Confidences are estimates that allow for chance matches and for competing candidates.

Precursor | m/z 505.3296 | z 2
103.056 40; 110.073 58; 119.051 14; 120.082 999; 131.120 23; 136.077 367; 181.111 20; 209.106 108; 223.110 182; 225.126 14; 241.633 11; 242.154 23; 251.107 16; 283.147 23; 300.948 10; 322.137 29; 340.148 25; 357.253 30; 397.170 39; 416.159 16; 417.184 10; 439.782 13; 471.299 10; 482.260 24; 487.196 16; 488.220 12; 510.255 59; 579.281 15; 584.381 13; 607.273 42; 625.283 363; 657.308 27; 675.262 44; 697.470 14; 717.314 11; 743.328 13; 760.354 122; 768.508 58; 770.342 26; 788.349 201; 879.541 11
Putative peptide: IQAILNPLK, probability 90%
Modified residues: none | Mass error: +11.4 ppm | Explained intensity: 5% | Cleavages seen: 5 of 8
Fragment annotation: 357.253 y3, 471.299 y4, 584.381 y5, 697.470 y6, 768.508 y7, 242.154 b2, 879.541 y8-NH3, 225.126 b2-NH3
Probable co-eluting peptide: HAMGIDYFG, charge 2, m/z 505.73; its peaks: 209.106 b2, 223.110 y2, 340.148 b3, 397.170 b4, 510.255 b5, 625.283 b6, 788.349 b7

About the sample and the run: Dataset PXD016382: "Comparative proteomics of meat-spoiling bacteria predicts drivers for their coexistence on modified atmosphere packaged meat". Conditions of this sample: material: bacterial cells; medium: meat simulation medium; time: exponential growth phase. Proteins were subjected to digestion with trypsin. Acquired on Q Exactive HF-X with HCD.